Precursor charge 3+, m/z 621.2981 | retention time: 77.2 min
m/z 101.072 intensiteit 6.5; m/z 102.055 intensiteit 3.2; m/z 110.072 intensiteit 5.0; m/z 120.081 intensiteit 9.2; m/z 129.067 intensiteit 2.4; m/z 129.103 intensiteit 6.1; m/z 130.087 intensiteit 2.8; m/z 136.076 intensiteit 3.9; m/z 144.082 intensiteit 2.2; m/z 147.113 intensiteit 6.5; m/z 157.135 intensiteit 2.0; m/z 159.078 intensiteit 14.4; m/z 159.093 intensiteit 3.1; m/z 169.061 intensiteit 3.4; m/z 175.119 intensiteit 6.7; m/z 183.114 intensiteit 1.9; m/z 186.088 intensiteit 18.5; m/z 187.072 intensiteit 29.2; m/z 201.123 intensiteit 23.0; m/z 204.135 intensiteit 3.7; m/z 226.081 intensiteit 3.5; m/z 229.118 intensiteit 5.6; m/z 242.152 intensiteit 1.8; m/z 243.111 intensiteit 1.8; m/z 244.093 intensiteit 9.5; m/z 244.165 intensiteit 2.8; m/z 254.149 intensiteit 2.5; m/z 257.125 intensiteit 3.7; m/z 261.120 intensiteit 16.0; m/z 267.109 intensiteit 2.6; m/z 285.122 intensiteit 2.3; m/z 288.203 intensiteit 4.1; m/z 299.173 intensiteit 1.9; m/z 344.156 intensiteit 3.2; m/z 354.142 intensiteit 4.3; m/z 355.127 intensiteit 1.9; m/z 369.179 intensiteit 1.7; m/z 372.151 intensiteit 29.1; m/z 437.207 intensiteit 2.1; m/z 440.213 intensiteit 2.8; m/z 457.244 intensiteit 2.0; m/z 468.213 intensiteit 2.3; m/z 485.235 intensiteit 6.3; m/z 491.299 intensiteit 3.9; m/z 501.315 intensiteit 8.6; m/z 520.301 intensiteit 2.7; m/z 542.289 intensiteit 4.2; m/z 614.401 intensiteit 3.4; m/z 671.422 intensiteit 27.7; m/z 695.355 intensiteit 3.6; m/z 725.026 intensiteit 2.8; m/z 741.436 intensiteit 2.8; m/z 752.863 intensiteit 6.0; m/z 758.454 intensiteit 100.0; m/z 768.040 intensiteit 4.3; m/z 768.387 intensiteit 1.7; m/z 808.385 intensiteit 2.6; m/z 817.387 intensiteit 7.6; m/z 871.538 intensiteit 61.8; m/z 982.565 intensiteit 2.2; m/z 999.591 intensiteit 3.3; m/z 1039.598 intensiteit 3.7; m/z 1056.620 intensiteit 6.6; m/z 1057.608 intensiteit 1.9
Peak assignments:
- imm Q, 101.072
- imm E, 102.055
- y1-H2O, 129.103
- y1-NH3, 130.087
- y1, 147.113
- imm W, 159.093
- a2, 201.123
- y2, 204.135
- b2, 229.118
- y12(2+), 695.355
- y13(2+), 752.863
- y14-H2O(2+), 808.385
- y14(2+), 817.387
Peptide candidates:
#1 DLEN[Deamidated]GQMREVELGWGK 30%

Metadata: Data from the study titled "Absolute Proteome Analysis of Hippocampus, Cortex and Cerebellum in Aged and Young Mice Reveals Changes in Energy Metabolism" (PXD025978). The specimen is from Mus musculus. Proteolytic enzyme: trypsin. Note that the data were acquired on Q Exactive HF with HCD fragmentation.